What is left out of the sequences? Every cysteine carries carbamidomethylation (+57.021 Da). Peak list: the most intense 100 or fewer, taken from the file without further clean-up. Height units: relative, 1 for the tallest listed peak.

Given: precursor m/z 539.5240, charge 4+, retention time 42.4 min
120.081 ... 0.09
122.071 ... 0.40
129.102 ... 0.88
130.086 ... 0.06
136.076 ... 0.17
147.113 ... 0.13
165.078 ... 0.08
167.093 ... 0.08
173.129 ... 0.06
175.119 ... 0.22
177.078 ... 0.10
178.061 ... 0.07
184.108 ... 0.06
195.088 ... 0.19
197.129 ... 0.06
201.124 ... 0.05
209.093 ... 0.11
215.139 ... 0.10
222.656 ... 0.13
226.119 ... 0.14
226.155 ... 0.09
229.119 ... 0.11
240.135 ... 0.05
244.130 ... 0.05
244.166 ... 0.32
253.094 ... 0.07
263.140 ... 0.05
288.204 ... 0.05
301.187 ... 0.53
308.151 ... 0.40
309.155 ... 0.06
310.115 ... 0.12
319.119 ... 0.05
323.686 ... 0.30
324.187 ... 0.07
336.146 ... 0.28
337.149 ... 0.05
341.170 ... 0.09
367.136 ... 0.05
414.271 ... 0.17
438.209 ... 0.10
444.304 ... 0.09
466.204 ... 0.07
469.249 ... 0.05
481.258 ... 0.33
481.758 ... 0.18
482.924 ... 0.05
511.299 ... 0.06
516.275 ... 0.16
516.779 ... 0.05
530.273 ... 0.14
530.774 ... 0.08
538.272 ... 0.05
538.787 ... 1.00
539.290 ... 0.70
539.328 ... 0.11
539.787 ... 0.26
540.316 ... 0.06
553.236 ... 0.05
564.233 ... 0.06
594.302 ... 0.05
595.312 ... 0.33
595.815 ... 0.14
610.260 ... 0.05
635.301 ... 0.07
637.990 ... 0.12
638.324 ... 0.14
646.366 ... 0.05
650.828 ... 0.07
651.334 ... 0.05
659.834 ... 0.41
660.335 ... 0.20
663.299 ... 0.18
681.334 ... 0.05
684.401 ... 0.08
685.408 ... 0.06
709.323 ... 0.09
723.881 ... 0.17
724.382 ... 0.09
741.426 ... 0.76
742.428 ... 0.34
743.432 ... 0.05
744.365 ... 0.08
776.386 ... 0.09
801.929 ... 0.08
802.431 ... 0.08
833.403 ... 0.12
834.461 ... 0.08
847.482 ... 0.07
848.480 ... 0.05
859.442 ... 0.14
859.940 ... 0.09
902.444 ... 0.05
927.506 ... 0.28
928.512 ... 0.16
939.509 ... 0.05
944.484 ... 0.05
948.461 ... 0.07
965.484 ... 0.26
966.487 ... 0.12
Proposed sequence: DKGHDGVKELDSLN[Deamidated]SDRLR, very high, 98%
Precursor mass error: +0.2 ppm | Explained intensity: 30% | Bond coverage: 12 of 18 | From protein: D-beta-hydroxybutyrate dehydrogenase, mitochondrial (BDH1, Q02338) | Protein's organism: Homo sapiens | Residues whose order the peaks leave open: D1-K2, G3-H4, L10-D11, S12-N14, S15-D16
Peak labels: y(1) 175.119, y(2) 288.204, y(3) 444.304, y(3)++ 222.656, y(5) 646.366, y(5)++ 323.686, y(8)++ 481.258, y(10)++ 595.312, y(11)++ 659.834, y(12)++ 723.881, y(12)+++ 482.924, y(14)++ 801.929, y(15)++ 859.442, y(17)+++ 637.990, b(2) 244.130, b(4) 438.209, b(5) 553.236, b(6) 610.260, b(7) 709.323, y(6)-NH3 744.365, y(8)-NH3 944.484, y(11)-H2O++ 650.828, b(2)-H2O 226.119, b(9)-H2O 948.461, a(7) 681.334, int. GHD 310.115, int. GHDG 367.136, y(5)++ M+1 324.187, y(8)++ M+1 481.758, y(10)++ M+1 595.815, y(17)+++ M+1 638.324, y(11)-H2O++ M+1 651.334, y(11)++ M+1 660.335, y(12)++ M+1 724.382, y(14)++ M+1 802.431, y(15)++ M+1 859.940

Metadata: The specimen is from Homo sapiens. Conditions of this sample: clinical group: histologically normal; time: fetal; material: liver; extract: basic reversed-phase peptide fractionation; method: basic reversed-phase fractionation, LTQ Orbitrap Elite; fraction: 09. Proteolysis was carried out with trypsin. Fragmentation type: HCD.